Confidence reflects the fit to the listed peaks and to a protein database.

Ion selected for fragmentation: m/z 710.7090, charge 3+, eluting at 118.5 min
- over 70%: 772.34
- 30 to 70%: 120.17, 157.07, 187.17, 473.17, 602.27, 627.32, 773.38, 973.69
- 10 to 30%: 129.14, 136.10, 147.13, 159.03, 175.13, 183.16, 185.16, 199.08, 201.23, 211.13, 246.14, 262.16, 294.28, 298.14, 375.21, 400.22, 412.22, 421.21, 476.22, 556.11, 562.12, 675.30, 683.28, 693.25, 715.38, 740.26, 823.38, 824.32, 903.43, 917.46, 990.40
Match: TPVSELITLGESMGLENLAR
Match confidence: 0.99
Mods: none; Error: +0.6 ppm; Cleavages seen: 13 of 19; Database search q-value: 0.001; Observed mass: 2129.105 Da; Order taken from the database: T1-P2, S4-L6, L9-E11, N17-L18
Ion assignments: {"175.13": "y1", "246.14": "y2", "473.17": "y4", "602.27": "y5", "715.38": "y6", "772.34": "y7", "903.43": "y8", "990.40": "y9", "917.46": "y17^2+", "199.08": "b2", "298.14": "b3", "627.32": "b6", "740.26": "b7", "421.21": "b8^2+", "157.07": "y1-H2O", "823.38": "b8-H2O", "773.38": "y7 M+1", "824.32": "b8-H2O M+1"}

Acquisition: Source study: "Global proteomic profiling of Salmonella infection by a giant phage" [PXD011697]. The sample was obtained from Salmonella phage SPN3US. Recorded for this sample: material: cells; medium: M9CA medium with glucose. Proteins were proteolysed with trypsin. The mass spectrometer used for acquisition was Orbitrap Fusion Lumos. The fragment scans are low resolution (about ±0.5 m/z).